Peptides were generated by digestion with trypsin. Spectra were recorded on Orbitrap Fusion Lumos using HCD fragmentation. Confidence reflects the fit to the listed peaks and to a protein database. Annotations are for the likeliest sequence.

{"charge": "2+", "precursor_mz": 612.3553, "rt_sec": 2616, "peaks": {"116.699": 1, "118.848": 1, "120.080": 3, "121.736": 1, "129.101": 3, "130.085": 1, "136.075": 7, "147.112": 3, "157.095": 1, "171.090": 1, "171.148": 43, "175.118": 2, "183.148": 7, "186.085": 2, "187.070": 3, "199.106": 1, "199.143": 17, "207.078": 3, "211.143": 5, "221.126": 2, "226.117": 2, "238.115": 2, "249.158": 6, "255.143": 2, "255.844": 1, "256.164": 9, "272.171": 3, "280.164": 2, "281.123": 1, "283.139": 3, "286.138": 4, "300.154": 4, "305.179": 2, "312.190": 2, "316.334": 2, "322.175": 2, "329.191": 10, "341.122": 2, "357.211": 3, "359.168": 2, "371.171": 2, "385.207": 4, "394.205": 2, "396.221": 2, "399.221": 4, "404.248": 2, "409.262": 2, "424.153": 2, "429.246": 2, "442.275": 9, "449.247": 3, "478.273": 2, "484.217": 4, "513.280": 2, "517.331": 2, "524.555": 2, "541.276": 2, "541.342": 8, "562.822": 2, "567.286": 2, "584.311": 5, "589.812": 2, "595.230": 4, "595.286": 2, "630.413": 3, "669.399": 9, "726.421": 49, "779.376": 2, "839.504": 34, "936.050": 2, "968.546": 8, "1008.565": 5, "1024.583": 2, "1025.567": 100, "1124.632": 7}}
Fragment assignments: 175.118: y1 +R, 272.171: y2 +P, 329.191: y3 +G, 442.275: y4 +L, 541.342: y5 +V, 669.399: y6 +Q, 726.421: y7 +G, 839.504: y8 +L, 968.546: y9 +Q(+0.98), 1025.567: y10 +G, 1124.632: y11 +V, 562.822: y11^2, 199.143: b2 +VV, 256.164: b3 +G, 385.207: b4 +Q(+0.98), 255.143: y2-17, 171.148: a2, 357.211: a4, 129.101: int VG-28, 157.095: int VG, 186.085: int GQ, 187.070: int GQ(+0.98), 286.138: int VGQ(+0.98), 300.154: int GQ(+0.98)L, 399.221: int VGQ(+0.98)L
Sequences that fit:
1. VVGQ(+0.98)LGQVLGPR 99%
Modifications: deamidation on Q4
Chemical formula: C54H94N16O16
Backbone bonds with an ion: 11 of 11